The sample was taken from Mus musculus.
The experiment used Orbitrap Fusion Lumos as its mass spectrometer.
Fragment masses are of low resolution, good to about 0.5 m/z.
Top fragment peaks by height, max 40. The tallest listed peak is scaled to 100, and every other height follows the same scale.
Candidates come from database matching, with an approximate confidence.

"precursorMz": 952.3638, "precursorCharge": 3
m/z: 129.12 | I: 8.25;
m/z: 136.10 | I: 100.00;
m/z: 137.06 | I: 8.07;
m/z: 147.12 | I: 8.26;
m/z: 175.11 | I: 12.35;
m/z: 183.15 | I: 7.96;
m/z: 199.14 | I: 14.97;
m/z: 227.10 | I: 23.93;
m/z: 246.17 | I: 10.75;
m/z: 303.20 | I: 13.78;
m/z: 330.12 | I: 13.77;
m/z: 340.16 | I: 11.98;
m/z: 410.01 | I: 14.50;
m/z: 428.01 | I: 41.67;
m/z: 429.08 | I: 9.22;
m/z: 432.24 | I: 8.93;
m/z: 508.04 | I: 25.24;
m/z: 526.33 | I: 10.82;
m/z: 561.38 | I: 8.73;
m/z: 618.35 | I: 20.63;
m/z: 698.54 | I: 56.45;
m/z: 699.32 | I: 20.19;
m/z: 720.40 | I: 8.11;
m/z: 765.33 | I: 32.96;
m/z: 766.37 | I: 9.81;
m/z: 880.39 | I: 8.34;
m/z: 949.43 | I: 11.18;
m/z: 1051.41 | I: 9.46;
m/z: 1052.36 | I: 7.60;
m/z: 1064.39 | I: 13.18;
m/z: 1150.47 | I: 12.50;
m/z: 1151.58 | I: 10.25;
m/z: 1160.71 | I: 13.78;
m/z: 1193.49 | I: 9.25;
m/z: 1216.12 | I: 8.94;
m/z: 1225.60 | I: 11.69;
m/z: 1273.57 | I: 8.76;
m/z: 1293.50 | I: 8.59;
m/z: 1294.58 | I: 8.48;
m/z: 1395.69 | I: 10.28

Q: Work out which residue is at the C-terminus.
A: Arginine, R.

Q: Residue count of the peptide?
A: 22 residues long.

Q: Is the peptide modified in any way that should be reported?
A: Yes, it carries phosphorylation on S8 and phosphorylation on S15.

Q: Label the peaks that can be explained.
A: 765.33 y6 | 227.10 b4++ | 618.35 y5 | 303.20 y2 | 1064.39 y9-H3PO4 | 175.11 y1 | 340.16 b3 | 949.43 y8-H3PO4 | 766.37 y6 13C | 1193.49 y10-H3PO4 | 432.24 y3 | 561.38 y4 | 880.39 y7 | 183.15 a2

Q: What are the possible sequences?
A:
1. LPELNWRS(ph)DEEDEDS(ph)DFGEEQR - 99%

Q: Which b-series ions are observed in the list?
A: b3 and b4.